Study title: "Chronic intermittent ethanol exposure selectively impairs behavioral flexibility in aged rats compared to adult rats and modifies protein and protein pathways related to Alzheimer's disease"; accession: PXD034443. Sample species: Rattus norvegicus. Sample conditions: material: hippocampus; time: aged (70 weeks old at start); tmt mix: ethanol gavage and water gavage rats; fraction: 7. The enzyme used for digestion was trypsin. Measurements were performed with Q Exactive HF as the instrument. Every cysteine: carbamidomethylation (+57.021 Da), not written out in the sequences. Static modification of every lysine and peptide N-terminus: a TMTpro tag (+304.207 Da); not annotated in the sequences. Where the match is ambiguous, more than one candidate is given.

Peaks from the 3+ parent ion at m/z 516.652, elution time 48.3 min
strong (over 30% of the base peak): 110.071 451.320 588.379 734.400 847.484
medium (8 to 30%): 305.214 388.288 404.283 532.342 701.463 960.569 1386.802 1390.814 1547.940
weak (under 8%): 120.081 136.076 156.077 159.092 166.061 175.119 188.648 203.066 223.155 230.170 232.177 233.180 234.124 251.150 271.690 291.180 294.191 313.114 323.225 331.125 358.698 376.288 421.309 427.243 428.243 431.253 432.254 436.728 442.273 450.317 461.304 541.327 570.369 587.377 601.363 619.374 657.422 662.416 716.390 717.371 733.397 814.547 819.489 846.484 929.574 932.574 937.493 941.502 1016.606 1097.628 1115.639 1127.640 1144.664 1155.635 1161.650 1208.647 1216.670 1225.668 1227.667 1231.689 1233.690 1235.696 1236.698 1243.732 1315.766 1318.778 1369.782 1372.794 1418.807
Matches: {"VQSDLLHK": "very strong, 99%"}
PTMs: only the fixed ones
Elemental formula: C57[13C]14H120N14[15N]4O19
Matched intensity: 78%
Bond coverage: 7 of 7
Protein's organism: Rattus norvegicus
Neutral mass: 1546.934 Da
Stretches of unproven order: none
Peak assignments: 734.400 is b(4), 588.379 is y(2), 451.320 is y(1), 110.071 is H immonium, 847.484 is b(5), 960.569 is b(6), 404.283 is b(1), 532.342 is b(2), 701.463 is y(3), 305.214 is tag ion, 1547.940 is p, 819.489 is a(5), 570.369 is y(2)-18, 814.547 is y(4), 619.374 is b(3), 1016.606 is y(6), 932.574 is a(6), 601.363 is b(3)-18, 1144.664 is y(7), 376.288 is a(1), 1127.640 is y(7)-17, 251.150 is LH internal, 331.125 is QSD internal, 1097.628 is b(7), 929.574 is y(5), 203.066 is SD internal, 716.390 is b(4)-18, 313.114 is QSD-18 internal, 223.155 is LH-28 internal, 717.371 is b(4)-17